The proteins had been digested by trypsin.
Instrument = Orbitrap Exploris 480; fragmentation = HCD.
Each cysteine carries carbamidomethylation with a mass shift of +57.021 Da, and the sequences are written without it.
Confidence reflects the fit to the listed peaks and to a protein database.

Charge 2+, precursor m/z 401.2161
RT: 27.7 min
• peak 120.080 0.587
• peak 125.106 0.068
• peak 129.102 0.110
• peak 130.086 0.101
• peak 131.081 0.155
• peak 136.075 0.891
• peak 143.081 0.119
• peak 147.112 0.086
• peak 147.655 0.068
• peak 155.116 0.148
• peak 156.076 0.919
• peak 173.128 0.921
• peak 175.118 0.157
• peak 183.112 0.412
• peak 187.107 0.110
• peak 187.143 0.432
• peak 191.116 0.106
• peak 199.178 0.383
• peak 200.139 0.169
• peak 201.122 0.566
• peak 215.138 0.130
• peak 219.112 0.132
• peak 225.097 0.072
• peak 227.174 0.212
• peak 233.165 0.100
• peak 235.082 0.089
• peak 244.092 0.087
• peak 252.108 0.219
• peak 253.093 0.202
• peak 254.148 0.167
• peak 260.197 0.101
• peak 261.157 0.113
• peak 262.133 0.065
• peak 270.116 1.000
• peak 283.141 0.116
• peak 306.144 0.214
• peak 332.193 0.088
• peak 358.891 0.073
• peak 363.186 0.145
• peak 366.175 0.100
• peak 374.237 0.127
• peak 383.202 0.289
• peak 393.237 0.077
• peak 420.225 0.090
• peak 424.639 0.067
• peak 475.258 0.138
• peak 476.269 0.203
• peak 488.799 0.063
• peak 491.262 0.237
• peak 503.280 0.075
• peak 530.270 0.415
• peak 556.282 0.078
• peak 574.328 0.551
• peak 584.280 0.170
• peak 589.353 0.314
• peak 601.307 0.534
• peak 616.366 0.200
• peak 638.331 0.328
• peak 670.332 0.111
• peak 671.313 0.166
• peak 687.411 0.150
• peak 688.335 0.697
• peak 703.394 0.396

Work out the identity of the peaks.
156.08 (y(1) +H), 270.12 (y(2) +N), 383.20 (y(3) +I), 530.27 (y(4) +F), 601.31 (y(5) +A), 688.34 (y(6) +S), 201.12 (b(2) +LS), 252.11 (y(2)-H2O), 253.09 (y(2)-NH3), 366.18 (y(3)-NH3), 584.28 (y(5)-NH3), 670.33 (y(6)-H2O), 671.31 (y(6)-NH3), 183.11 (b(2)-H2O), 254.15 (b(3)-H2O), 173.13 (a(2)), 191.12 (internal AF-CO), 219.11 (internal AF), 233.17 (internal FI-CO), 261.16 (internal FI), 306.14 (internal SAF), 332.19 (internal AFI), 120.08 (F immonium)

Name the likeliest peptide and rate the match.
LSAFINH (prob. 0.99)

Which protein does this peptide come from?
PHD-type domain-containing protein (phf-14, Q9GRZ5), residues 593 to 599.

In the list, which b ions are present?
b2.